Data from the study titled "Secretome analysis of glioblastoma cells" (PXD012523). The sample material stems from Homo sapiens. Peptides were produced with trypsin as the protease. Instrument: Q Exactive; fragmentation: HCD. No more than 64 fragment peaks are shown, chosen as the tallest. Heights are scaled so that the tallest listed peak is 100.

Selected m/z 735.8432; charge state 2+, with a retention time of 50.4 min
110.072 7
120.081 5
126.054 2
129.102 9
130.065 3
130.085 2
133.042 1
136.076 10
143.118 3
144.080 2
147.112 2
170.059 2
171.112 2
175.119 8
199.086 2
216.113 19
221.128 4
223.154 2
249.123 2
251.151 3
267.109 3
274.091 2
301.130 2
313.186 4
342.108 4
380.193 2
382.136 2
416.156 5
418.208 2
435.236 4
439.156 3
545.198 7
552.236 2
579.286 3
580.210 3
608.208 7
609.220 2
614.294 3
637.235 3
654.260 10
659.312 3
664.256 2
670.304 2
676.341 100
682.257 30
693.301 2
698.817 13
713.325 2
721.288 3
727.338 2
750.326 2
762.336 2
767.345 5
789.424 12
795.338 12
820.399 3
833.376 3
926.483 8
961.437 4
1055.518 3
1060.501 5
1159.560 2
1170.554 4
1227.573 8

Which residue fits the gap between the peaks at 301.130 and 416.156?
The spacing comes out at 115.026. That corresponds to aspartate (D), residue mass 115.027.

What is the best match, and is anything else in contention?
(cam)-WGDEHIPGSPYR (high, 90%)

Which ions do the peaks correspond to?
| m/z | ion |
|---|---|
| 110.072 | imm H |
| 136.076 | imm Y |
| 175.119 | y(1) |
| 216.113 | a(1) |
| 223.154 | HI-CO internal |
| 251.151 | HI internal |
| 267.109 | EH internal |
| 301.130 | b(2) |
| 380.193 | EHI internal |
| 382.136 | DEH internal |
| 416.156 | b(3) |
| 418.208 | y(3)-NH3 |
| 435.236 | y(3) |
| 439.156 | GDEH internal |
| 545.198 | b(4) |
| 579.286 | y(5) |
| 614.294 | y(11)^2+ |
| 654.260 | a(5) |
| 659.312 | y(6)-NH3 |
| 676.341 | y(6) |
| 682.257 | b(5) |
| 767.345 | a(6) |
| 789.424 | y(7) |
| 795.338 | b(6) |
| 926.483 | y(8) |
| 1055.518 | y(9) |
| 1170.554 | y(10) |
| 1227.573 | y(11) |

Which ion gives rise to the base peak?
The peak at m/z 676.341 is y(6): the last 6 residues (PGSPYR), charge 1+.

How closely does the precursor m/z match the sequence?
Against the calculated m/z of 735.8417, the error is +2.1 ppm.

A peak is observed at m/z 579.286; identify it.
The peak at m/z 579.286 is y(5): the last 5 residues (GSPYR), charge 1+.

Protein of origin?
Filamin-A (FLNA, P21333), residues 2632 to 2643.